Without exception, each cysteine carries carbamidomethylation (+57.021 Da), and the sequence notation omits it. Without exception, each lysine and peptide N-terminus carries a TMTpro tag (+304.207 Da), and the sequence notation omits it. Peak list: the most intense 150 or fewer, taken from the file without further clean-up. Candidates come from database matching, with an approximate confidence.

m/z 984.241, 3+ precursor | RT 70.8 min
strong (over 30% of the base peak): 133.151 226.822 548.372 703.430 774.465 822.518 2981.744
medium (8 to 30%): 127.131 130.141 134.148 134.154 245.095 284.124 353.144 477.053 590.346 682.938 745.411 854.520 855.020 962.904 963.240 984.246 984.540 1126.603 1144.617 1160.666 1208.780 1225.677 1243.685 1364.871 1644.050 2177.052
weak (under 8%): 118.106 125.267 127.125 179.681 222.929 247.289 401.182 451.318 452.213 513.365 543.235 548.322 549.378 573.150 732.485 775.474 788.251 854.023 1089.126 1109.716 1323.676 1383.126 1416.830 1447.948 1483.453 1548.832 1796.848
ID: GVELAPGESVPM[Oxidation]VGVVEKPK
Reliability: 99%
PTMs: oxidation on M12
Monoisotopic mass: 2949.7031 Da
Explained intensity: 64%
Neutral mass: 2949.701 Da
Interpreted peaks:
b(5) 774.47
y(10)-CH4SO++ 822.52
y(2) 548.37
b(4) 703.43
tag reporter 133.15
y(10)++ 854.52
tag reporter 130.14
b(3) 590.35
b(10) 1243.69
tag reporter 134.15
prec+++ 984.25
tag reporter 134.15
b(9) 1144.62
y(10)++ isotope 855.02
prec-CH4SO+++ 962.90
prec-CH4SO+++ isotope 963.24
y(5) 1208.78
int(PGE) 284.12
y(7) 1364.87
b(9)-H2O 1126.60
int(PM[Oxidation]) 245.10
tag reporter 127.13
b(10)-H2O 1225.68
y(7)++ 682.94
y(15)++ 1089.13
b(5) isotope 775.47
y(1) 451.32
y(4) 1109.72
y(2) isotope 549.38
int(PM[Oxidation]VG) 401.18
tag reporter 127.13

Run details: The proteins were cleaved with trypsin. Mass spectrometer: Orbitrap Fusion Lumos.